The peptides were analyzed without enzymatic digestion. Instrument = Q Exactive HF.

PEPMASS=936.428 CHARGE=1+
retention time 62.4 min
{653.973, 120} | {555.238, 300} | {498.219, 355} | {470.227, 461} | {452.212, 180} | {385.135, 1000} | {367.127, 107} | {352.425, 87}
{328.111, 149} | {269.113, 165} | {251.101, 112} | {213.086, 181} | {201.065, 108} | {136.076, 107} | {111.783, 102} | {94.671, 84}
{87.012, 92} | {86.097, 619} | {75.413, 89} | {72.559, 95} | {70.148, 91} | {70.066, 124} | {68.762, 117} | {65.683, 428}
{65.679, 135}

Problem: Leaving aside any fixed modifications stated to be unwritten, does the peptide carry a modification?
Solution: Yes. Modification list: cyclisation to pyroglutamate on the N-terminus.

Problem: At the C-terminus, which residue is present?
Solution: Residue: tyrosine (Y).

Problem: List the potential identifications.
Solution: [Gln->pyro-Glu]-QTDGLGLSY
Est. probability: 99%

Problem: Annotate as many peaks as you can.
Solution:
- immonium L/I, 86.097
- immonium Y, 136.076
- b(2), 213.086
- y(2)-H2O, 251.101
- y(2), 269.113
- b(3), 328.111
- b(4)-H2O, 367.127
- b(4), 385.135
- a(5), 470.227
- b(5), 498.219
- b(6), 555.238

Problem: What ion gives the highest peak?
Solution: You are looking at b(4) at m/z 385.135, which corresponds to the first 4 residues (QTDG), charge 1+.

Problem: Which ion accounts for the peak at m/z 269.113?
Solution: The peak at m/z 269.113 comes from y(2), that is, the last 2 residues (SY), charge 1+.

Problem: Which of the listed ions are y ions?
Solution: y2.

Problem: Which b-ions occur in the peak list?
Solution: b2, b3, b4, b5 and b6.